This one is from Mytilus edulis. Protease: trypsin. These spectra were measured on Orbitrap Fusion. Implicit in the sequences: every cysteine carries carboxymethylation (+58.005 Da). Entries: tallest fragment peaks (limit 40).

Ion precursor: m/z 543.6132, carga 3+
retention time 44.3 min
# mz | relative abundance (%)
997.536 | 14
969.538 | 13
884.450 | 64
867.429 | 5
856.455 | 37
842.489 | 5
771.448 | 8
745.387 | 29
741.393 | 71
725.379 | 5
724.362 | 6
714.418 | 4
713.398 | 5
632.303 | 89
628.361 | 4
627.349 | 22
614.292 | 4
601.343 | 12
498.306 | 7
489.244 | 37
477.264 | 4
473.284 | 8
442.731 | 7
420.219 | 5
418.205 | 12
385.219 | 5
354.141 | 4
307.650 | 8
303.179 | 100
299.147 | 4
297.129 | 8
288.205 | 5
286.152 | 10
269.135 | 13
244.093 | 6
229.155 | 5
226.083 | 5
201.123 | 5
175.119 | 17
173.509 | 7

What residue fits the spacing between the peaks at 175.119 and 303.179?
The gap comes to 128.060. The residue that fits is glutamine (Q), residue mass 128.059.

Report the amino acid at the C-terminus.
Arginine, R.

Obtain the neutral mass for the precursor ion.
The neutral mass is 1627.818 Da, from (m/z − 1.00728) × 3.

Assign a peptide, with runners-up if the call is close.
1. IRDLENE[+14.0157]LE[+14.0157]ADQR (0.90)

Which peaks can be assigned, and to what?
| m/z | ion |
|---|---|
| 175.119 | y1 |
| 226.083 | int(EN-H2O) |
| 244.093 | int(EN) |
| 286.152 | y2-NH3 |
| 303.179 | y2 |
| 307.650 | y5-H2O++ |
| 385.219 | b3 |
| 418.205 | y3 |
| 442.731 | b7++ |
| 489.244 | y4 |
| 498.306 | b4 |
| 614.292 | y5-H2O |
| 627.349 | b5 |
| 632.303 | y5 |
| 713.398 | a6 |
| 724.362 | b6-NH3 |
| 741.393 | b6 |
| 745.387 | y6 |
| 856.455 | a7 |
| 867.429 | b7-NH3 |
| 884.450 | b7 |
| 969.538 | a8 |
| 997.536 | b8 |

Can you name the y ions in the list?
y1, y2, y3, y4, y5 and y6.

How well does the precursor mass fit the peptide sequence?
A theoretical m/z of 543.6128 puts the error at +0.7 ppm.

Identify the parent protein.
Paramyosin (MEDL_24660, A0A8S3RM96), residues 746 to 758.